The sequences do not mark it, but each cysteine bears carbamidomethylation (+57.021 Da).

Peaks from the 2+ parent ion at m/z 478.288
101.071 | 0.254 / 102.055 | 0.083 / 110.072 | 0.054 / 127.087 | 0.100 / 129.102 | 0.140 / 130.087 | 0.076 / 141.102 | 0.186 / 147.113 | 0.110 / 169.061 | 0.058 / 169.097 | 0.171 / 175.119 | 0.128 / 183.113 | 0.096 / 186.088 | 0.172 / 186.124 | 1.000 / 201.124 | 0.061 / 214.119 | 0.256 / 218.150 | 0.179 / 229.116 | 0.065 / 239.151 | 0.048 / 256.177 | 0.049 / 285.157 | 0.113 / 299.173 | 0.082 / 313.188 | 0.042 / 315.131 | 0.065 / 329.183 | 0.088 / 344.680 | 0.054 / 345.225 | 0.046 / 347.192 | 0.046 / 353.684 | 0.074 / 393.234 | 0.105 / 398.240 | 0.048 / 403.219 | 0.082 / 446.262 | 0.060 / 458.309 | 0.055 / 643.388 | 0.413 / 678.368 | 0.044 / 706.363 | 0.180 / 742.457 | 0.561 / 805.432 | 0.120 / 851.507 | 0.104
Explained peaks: 175.119 (y1 +R) | 345.225 (y3 +VA) | 458.309 (y4 +I) | 643.388 (y6 +GQ) | 742.457 (y7 +V) | 214.119 (b2 +NV) | 313.188 (b3 +V) | 186.124 (a2) | 186.088 (internal-GQ) | 285.157 (internal-VGQ) | 299.173 (internal-GQI) | 398.240 (internal-VGQI) | 101.071 (immonium Q)
Peptide: NVVGQIVAR 99%
Source protein: Nucleoside diphosphate kinase (ndk, Q7WHM7)
Organism: Bordetella bronchiseptica
Order taken from the database: N1-V2, G4-Q5, V7-A8
Another precursor seems to contribute: VRHPSEVLQVGQEVEAK [z=4] - 147.113 (y1) | 218.150 (y2) | 256.177 (b2) | 347.192 (y3) | 393.234 (b3) | 446.262 (y4) | 706.363 (b6) | 805.432 (b7)

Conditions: Species: Bordetella bronchiseptica. Experimental condition: material: cells; medium: Stainer-Scholte medium. Digestion was done with trypsin. Instrument | Q Exactive.